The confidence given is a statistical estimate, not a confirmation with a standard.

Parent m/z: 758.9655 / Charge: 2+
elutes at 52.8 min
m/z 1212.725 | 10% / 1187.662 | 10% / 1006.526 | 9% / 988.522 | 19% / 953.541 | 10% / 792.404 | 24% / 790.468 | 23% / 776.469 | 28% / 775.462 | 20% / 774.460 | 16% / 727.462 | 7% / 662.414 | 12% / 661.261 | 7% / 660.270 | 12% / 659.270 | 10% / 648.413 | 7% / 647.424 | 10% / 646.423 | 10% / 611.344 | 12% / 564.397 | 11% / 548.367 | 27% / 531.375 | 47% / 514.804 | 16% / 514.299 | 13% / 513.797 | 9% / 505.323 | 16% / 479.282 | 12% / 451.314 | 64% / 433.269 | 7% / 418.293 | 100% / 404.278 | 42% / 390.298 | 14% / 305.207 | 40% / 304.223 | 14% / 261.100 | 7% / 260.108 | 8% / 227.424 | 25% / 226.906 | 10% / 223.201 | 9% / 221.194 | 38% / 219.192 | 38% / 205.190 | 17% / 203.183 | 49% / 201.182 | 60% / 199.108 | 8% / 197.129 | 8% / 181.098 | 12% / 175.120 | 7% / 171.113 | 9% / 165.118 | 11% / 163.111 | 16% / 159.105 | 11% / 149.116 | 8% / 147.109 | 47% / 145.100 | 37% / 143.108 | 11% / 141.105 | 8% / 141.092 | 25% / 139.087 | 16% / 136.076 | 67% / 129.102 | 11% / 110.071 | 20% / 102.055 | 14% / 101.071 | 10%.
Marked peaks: {"451.314": "y1 +K[iTRAQ8plex]", "564.397": "y2 +L", "727.462": "y3 +Y", "418.293": "b1 +[iTRAQ8plex]-L", "531.375": "b2 +I", "662.414": "b3 +M", "790.468": "b4 +Q", "953.541": "b5 +Y", "390.298": "a1", "101.071": "imm(Q)", "136.076": "imm(Y)", "305.207": "tag ion"}
Interpretation: [iTRAQ8plex]-LIMQYLK[iTRAQ8plex] (secure, 98%)
Molecular formula: C57[13C]14H121N15[15N]2O16S
Precursor error: -9.5 ppm
Backbone bonds with an ion: 6 of 6
Protein match: WD40 repeat-containing protein SMU1 (SMU1, A0A8C2S371)
Location: 287-293
Neutral mass: 1515.916 Da
Stretches of unproven order: none

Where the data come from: Organism(s): Capra hircus. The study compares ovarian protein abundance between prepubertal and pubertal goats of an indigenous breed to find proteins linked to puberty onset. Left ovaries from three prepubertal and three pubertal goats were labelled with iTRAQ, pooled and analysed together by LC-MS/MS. Experimental condition: strain: Anhui white goat; material: ovary; itraq mix: prepubertal and pubertal ovaries. Proteolysis: trypsin. Instrument of acquisition: Q Exactive HF.